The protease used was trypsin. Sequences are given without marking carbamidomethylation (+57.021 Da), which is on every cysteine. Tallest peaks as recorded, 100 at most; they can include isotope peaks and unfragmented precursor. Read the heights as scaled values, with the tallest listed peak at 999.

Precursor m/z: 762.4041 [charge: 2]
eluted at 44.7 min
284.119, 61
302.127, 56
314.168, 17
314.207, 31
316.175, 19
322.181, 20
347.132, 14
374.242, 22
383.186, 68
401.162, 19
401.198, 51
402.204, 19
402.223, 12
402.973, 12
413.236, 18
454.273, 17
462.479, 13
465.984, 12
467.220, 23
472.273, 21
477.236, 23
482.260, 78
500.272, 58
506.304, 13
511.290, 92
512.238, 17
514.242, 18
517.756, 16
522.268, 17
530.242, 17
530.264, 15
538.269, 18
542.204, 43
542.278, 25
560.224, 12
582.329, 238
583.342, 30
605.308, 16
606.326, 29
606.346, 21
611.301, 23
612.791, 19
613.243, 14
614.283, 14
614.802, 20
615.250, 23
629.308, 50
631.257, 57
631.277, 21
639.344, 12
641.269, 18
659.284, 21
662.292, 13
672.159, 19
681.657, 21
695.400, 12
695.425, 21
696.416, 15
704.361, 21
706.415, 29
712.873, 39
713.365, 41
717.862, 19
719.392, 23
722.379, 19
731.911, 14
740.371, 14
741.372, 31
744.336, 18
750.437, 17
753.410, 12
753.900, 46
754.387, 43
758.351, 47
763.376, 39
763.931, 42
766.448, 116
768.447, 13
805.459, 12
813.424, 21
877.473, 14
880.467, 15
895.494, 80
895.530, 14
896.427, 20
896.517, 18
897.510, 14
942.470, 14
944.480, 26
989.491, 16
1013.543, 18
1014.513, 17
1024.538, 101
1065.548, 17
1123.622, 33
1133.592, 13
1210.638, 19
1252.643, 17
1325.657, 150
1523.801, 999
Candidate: VVDSVEEAIAHINK
Confidence: almost certain, 99%
Other contenders: n/a
Modifications: none | Elemental formula: C66H110N18O23 | Theoretical neutral mass: 1522.7991 Da | Precursor error: -3.6 ppm | Backbone bonds with an ion: 11 of 13 | Observed mass: 1522.794 Da | Residues whose order the peaks leave open: I12-K14
Assignments:
| m/z | ion |
|---|---|
| 314.168 | b3 |
| 374.242 | y3 |
| 383.186 | b4-H2O |
| 401.198 | b4 |
| 402.204 | b4 isotope |
| 472.273 | a5 |
| 482.260 | b5-H2O |
| 500.272 | b5 |
| 511.290 | y4 |
| 582.329 | y5 |
| 611.301 | b6-H2O |
| 629.308 | b6 |
| 695.425 | y6 |
| 704.361 | y13-NH3++ |
| 712.873 | y13++ |
| 753.410 | precursor-H2O++ |
| 753.900 | precursor-NH3++ |
| 758.351 | b7 |
| 766.448 | y7 |
| 877.473 | y8-H2O |
| 895.494 | y8 |
| 942.470 | b9 |
| 1024.538 | y9 |
| 1123.622 | y10 |
| 1210.638 | y11 |
| 1325.657 | y12 |
| 1523.801 | precursor |